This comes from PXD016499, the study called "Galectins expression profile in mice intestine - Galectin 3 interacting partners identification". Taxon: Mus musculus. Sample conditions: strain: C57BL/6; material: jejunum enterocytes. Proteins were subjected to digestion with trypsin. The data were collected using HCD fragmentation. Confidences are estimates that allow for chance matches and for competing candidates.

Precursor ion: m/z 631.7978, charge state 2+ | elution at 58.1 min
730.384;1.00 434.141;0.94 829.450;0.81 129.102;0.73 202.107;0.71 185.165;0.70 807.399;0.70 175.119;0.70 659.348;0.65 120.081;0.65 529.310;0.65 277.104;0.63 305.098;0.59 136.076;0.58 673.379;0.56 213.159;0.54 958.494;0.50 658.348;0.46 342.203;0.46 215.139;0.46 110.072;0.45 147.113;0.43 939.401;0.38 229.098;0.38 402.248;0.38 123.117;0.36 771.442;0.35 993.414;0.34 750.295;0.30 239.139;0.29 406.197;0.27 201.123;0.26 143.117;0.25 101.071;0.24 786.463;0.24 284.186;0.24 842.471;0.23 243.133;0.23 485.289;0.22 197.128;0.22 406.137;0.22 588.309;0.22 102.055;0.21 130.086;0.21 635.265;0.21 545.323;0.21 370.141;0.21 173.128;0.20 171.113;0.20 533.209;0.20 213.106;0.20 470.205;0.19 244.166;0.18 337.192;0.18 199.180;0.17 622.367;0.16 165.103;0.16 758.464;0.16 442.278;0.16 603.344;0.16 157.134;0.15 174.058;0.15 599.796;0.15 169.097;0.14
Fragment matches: y1 175.119; y3 402.248; y5 588.309; y6 659.348; y7 730.384; y8 829.450; y9 958.494; b1 174.058; b2 305.098; b3 434.141; b4 533.209; b3-CH4SO 370.141; a2 277.104; precursor-CH4SO 2+ 599.796; immonium Q 101.071; immonium E 102.055
Peptide: [+26.0157]-M[+15.9949]MEVAAADVQR
Confidence: 65%
Alternatives: [+26.0157]-MM[+15.9949]EVAAADVQR (25%)
Same sequence; the site is what is uncertain.
Species: Mus musculus